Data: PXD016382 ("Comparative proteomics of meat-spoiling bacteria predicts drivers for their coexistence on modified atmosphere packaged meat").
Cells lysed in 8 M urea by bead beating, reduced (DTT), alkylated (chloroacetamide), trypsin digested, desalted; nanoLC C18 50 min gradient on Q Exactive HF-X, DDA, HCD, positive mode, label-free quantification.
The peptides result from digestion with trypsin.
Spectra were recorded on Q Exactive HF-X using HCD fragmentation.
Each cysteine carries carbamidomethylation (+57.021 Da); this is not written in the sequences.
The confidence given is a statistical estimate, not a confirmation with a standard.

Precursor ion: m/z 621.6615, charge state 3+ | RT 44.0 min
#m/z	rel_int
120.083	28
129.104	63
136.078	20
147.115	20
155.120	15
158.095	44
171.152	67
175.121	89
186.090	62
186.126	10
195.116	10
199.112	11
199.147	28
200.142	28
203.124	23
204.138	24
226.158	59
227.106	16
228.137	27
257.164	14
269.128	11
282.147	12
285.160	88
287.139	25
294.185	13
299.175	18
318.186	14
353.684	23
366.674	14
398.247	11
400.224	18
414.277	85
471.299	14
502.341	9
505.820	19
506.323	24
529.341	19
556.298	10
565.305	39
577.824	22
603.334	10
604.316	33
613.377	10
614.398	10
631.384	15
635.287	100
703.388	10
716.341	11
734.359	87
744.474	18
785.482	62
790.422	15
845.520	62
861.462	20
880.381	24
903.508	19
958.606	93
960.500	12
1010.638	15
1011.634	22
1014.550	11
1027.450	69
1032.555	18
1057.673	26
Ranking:
* SFREDVPEGS[Dehydrated]YTVPLGK, leaning
* SFREDVPEGSYT[Dehydrated]VPLGK, doubtful
* SFREDVPE[Dehydrated]GSYTVPLGK, doubtful
Protein: Alpha-ketoacid dehydrogenase subunit beta (pdhB, A0A1D2LSI4)
Species: Brochothrix thermosphacta
Peaks accounted for (top candidate): 120.083 = Imm-F, 129.104 = y1-18, 136.078 = Imm-Y, 147.115 = y1, 186.126 = y2-18, 204.138 = y2, 414.277 = y4, 556.298 = y11-18^2, 565.305 = y11^2, 614.398 = y6, 635.287 = b5, 716.341 = b6-18, 734.359 = b6, 903.508 = y9, 1014.550 = y10-18, 1032.555 = y10